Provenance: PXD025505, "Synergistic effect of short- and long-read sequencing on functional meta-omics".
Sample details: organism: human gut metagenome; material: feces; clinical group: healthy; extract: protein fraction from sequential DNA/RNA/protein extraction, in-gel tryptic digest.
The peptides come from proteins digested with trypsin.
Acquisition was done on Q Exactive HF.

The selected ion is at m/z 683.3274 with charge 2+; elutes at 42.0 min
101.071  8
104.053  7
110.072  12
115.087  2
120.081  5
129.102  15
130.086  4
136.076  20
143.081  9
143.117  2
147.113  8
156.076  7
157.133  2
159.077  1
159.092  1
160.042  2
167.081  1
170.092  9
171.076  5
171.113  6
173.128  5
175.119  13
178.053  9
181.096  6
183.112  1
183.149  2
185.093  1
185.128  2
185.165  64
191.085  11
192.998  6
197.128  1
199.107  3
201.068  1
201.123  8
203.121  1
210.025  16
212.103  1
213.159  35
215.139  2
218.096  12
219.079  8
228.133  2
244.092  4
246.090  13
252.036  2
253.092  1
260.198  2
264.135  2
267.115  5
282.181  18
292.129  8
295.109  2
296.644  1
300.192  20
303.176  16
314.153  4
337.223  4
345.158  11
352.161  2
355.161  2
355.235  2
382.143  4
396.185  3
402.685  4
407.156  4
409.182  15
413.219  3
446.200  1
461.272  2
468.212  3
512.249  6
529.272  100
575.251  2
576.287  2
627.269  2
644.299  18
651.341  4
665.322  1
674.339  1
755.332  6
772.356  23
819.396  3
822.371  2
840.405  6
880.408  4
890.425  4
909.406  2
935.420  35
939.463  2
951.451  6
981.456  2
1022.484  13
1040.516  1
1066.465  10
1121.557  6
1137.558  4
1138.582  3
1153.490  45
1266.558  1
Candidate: VLSMYQDPEQR (confidence 0.99)
Chemical formula: C58H92N16O20S | Theoretical neutral mass: 1364.6395 Da | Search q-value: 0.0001 | Residues whose order the peaks leave open: V1-L2, P8-E9
Ion assignments:
- 175.119: y1
- 303.176: y2
- 529.272: y4
- 644.299: y5
- 772.356: y6
- 935.420: y7
- 468.212: y7^2
- 1066.465: y8
- 1153.490: y9
- 213.159: b2
- 300.192: b3
- 512.249: y4-NH3
- 627.269: y5-NH3
- 755.332: y6-NH3
- 282.181: b3-H2O
- 413.219: b4-H2O
- 576.287: b5-H2O
- 185.165: a2
- 173.128: internal-LS-CO
- 183.112: internal-LS-H2O
- 191.085: internal-SM-CO
- 201.068: internal-SM-H2O
- 201.123: internal-LS
- 219.079: internal-SM
- 244.092: internal-QD
- 264.135: internal-YQ-CO
- 267.115: internal-MY-CO
- 292.129: internal-YQ
- 295.109: internal-MY
- 355.161: internal-PEQ
- 382.143: internal-SMY
- 407.156: internal-YQD
- 101.071: immonium Q
- 104.053: immonium M
- 136.076: immonium Y